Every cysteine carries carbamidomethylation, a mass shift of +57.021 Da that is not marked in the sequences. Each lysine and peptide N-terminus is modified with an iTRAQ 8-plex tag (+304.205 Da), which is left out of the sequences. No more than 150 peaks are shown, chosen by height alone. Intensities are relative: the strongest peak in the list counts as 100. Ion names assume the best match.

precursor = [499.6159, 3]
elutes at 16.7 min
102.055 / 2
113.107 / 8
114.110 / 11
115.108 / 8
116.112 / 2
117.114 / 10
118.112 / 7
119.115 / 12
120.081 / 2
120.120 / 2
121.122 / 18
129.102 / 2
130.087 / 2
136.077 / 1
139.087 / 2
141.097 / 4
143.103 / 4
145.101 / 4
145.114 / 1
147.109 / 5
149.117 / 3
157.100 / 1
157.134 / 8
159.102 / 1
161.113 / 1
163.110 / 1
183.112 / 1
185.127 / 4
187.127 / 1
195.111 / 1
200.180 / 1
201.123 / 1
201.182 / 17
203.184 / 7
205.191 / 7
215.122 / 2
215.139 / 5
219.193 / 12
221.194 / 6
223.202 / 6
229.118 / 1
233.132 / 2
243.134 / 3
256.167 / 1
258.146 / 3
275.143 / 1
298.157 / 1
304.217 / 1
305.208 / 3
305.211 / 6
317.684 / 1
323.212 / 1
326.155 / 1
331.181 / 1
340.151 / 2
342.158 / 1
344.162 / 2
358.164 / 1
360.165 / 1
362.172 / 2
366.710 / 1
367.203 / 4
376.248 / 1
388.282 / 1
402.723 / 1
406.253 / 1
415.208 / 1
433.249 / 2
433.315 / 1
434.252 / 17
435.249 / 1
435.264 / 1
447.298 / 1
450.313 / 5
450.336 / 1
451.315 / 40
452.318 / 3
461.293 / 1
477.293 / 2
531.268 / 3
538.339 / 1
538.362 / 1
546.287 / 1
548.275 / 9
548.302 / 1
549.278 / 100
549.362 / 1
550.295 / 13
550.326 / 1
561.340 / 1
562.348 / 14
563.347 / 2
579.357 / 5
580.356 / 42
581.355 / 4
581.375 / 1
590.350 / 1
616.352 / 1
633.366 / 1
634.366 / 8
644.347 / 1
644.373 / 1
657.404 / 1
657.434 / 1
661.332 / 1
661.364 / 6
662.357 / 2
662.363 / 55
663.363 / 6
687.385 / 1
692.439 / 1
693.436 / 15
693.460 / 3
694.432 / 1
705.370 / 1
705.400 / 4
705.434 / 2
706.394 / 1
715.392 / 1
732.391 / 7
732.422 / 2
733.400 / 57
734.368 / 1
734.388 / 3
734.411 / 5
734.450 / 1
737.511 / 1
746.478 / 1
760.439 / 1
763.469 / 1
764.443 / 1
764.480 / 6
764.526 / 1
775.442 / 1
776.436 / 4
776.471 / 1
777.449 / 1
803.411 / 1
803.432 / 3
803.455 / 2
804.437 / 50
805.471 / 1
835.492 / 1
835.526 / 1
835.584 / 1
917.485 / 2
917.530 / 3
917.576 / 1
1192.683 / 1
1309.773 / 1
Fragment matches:
y1 +K 451.315
y2 +E 580.356
y3 +L 693.436
y4 +A 764.480
y5 +A 835.526
b1 +E 434.252
b2 +D 549.278
b3 +L 662.363
b4 +A 733.400
b5 +A 804.437
b6 +L 917.530
y2-H2O 562.348
y4-H2O 746.478
b2-H2O 531.268
b3-H2O 644.347
b4-H2O 715.392
a1 406.253
a3 634.366
a4 705.400
a5 776.436
internal-LA-CO 157.134
internal-LA 185.127
internal-DL-CO 201.123
internal-LE-CO 215.139
internal-DL 229.118
internal-LE 243.134
internal-LAA 256.167
E immonium 102.055
tag ion 305.211
reporter ion 113.107
reporter ion 114.110
reporter ion 115.108
reporter ion 116.112
reporter ion 117.114
reporter ion 118.112
reporter ion 119.115
reporter ion 120.120
reporter ion 121.122
y1 isotope 452.318
y2-H2O isotope 563.347
y2 isotope 581.355
b3 isotope 663.363
Suggested sequence: EDLAALEK (confident)
Precursor error: -29.9 ppm
Bond coverage: 7 of 7
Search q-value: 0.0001
Precursor neutral mass: 1495.826 Da

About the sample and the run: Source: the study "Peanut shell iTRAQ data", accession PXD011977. The specimen is from Arachis hypogaea. The sample: run type: fraction series; material: shell; extract: high-pH reversed-phase peptide fraction; itraq channels: mixed treatment conditions. Protease for the digest: trypsin. MS instrument: TripleTOF 5600.